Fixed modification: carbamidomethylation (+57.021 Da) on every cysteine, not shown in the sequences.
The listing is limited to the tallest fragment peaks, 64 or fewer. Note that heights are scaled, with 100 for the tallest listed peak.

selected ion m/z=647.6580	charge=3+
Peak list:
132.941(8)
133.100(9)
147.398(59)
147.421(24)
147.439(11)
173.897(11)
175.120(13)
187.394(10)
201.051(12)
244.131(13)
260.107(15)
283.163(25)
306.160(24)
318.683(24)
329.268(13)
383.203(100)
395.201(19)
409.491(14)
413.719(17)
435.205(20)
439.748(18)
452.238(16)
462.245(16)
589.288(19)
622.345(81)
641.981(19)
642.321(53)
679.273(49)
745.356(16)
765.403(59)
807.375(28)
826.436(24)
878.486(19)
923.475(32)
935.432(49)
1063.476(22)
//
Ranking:
#1 RSAHLAELQQKEDEMR (very high, 99%)
PTMs: none; Theoretical neutral mass: 1939.9534 Da; Matched intensity: 50%; Bonds covered: 11 of 15
Peaks accounted for: 175.120 is y1, 306.160 is y2, 435.205 is y3, 679.273 is y5, 807.375 is y6, 935.432 is y7, 1063.476 is y8, 452.238 is b4, 283.163 is b5++, 318.683 is b6++, 765.403 is b7, 383.203 is b7++, 878.486 is b8, 439.748 is b8++, 641.981 is p-NH3+++

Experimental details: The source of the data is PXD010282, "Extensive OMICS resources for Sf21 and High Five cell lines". Organisms in this study: Spodoptera frugiperda and Trichoplusia ni. Sample conditions: strain: High Five; material: cells; extract: tryptic peptides, high pH reversed-phase prefractionated; method: MaxQuant Andromeda peak list, HCD FTMS. Protease for the digest: trypsin. These are deconvoluted peaks, so an ion of higher charge, the precursor included, can appear at its 1+ m/z.